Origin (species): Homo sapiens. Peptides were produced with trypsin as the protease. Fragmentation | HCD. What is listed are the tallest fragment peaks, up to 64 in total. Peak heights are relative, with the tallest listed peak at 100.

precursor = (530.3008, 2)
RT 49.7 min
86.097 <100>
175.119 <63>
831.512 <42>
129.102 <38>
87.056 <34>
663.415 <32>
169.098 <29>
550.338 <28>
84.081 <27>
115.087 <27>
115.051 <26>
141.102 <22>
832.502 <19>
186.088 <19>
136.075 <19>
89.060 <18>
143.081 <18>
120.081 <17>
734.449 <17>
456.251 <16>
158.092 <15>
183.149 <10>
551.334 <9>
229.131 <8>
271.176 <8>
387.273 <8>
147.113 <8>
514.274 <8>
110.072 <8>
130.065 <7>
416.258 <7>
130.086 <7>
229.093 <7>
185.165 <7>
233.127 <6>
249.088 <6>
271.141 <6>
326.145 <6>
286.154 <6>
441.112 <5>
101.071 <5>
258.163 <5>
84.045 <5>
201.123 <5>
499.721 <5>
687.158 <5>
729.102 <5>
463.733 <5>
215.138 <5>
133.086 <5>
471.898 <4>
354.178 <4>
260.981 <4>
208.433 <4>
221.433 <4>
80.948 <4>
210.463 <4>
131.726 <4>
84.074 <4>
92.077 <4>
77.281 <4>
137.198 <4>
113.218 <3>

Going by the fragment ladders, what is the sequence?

The neutral mass calculated from the precursor m/z 530.3008 and charge 2+ is 1058.587 Da.

The y series is read from the C-terminus and starts from water plus a proton (19.018):
y1 175.119: +156.101 = R
y3 387.273: +212.154 = possibly L/I + V
y4 550.338: +163.065 = Y
y5 663.415: +113.077 = L/I
y6 734.449: +71.034 = A
y7 831.512: +97.063 = P
Beyond the last y ion, up to the whole peptide (MH+): 228.08 = possibly M + P, or N + N

Here is the b series, read from the N-terminus and starting from a proton (1.007):
b? 115.051: +114.044 = perhaps N, or G + G
b? 229.093: +114.042 = N
b? 326.145: +97.052 = P

That gives [114.044]NPALY[212.154]R; these steps do not settle the rest. Read L as L or I.

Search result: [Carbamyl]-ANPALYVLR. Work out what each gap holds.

Gap 114.044 -> [Carbamyl]-A (114.043)
Gap 212.154 -> VL (212.152)
Calculated mass 1058.587 Da; observed 1058.587 Da.

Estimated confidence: 99%
Ion assignments:
86.097: imm. L/I
87.056: a1+
115.051: b1+
136.075: imm. Y
141.102: int PA-CO
158.092: y1-NH3+
169.098: int PA
175.119: y1+
229.093: b2+
271.176: y2-NH3+
326.145: b3+
387.273: y3+
416.258: y7++
550.338: y4+
663.415: y5+
734.449: y6+
831.512: y7+